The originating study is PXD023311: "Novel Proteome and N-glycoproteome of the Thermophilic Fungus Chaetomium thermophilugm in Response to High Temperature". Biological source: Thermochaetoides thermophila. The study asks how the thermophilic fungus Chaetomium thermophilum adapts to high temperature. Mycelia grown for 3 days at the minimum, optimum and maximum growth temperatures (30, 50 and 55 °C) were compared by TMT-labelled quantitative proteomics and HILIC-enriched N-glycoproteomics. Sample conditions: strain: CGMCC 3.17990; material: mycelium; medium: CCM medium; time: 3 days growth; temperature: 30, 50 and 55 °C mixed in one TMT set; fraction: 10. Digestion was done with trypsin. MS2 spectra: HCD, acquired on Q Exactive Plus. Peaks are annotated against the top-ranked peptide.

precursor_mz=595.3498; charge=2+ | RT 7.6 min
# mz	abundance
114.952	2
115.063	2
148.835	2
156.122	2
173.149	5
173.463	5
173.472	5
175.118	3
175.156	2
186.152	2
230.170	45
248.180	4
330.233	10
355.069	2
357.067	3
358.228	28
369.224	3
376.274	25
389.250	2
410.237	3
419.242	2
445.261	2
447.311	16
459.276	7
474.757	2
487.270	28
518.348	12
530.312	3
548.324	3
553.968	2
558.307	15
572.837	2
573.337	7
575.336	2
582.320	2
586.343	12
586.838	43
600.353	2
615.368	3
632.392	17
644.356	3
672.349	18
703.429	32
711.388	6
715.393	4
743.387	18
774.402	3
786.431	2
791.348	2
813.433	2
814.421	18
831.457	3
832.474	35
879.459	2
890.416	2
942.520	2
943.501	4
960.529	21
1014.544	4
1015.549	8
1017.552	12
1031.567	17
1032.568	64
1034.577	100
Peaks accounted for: 230.170 = whole tag, 330.233 = a1, 358.228 = b1, 376.274 = y1, 447.311 = y2, 459.276 = a2, 487.270 = b2, 518.348 = y3, 530.312 = a3, 558.307 = b3, 586.343 = parent-H2O^2, 586.838 = parent-NH3^2, 615.368 = y4-NH3, 632.392 = y4, 644.356 = a4, 672.349 = b4, 703.429 = y5, 715.393 = a5, 743.387 = b5, 786.431 = a6, 814.421 = b6, 832.474 = y6
Proposed peptides:
- (tmt)-QEANAAK(tmt) | almost certain, 99%
Molecular formula: C45[13C]8H90N12[15N]2O16 | Precursor mass error: -1.5 ppm | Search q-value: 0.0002 | Precursor neutral mass: 1188.685 Da | Order not fixed by the main ion series: none